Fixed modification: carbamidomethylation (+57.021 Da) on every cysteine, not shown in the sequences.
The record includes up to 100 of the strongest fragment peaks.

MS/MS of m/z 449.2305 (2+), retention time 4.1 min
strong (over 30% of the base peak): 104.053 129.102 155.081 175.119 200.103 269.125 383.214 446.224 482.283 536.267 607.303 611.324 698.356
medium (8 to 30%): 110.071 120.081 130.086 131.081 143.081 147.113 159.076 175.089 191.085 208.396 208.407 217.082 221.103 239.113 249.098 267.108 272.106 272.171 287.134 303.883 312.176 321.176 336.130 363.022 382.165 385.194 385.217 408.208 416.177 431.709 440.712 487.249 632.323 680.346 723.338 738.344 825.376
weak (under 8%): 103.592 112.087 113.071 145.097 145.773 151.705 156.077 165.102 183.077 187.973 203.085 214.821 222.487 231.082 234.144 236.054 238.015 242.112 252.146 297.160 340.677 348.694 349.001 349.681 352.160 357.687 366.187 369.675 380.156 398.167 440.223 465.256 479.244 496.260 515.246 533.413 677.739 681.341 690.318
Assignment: KDDGVAHR, fairly high, 85%
Elemental formula: C36H60N14O13
Theoretical neutral mass: 896.4464 Da
Precursor error: +0.0 ppm
Explained intensity: 23%
Bonds covered: 4 of 7
Precursor neutral mass: 896.446 Da
Residues the ladder does not order: K1-G4
Labelled peaks:
110.07	imm. H
112.09	imm. R-NH3
175.12	y(1)
312.18	y(2)
366.19	y(3)-NH3
383.21	y(3)
398.17	b(4)-H2O
416.18	b(4)
440.22	prec-H2O^2
440.71	prec-NH3^2
465.26	y(4)-NH3
482.28	y(4)
487.25	a(5)
515.25	b(5)
723.34	b(7)
Apparently also in the isolation window: ASMAGASSSK [z=2] - y(1) 147.11, b(2) 159.08, y(2) 234.14, y(3) 321.18, y(4) 408.21, y(5) 479.24, y(6) 536.27, y(7) 607.30, y(8) 738.34, y(9) 825.38

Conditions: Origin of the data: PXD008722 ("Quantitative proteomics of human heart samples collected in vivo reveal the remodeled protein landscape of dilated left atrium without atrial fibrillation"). The specimen is from Homo sapiens. Cleavage enzyme: trypsin. The instrument was Q Exactive, and the fragmentation method was HCD.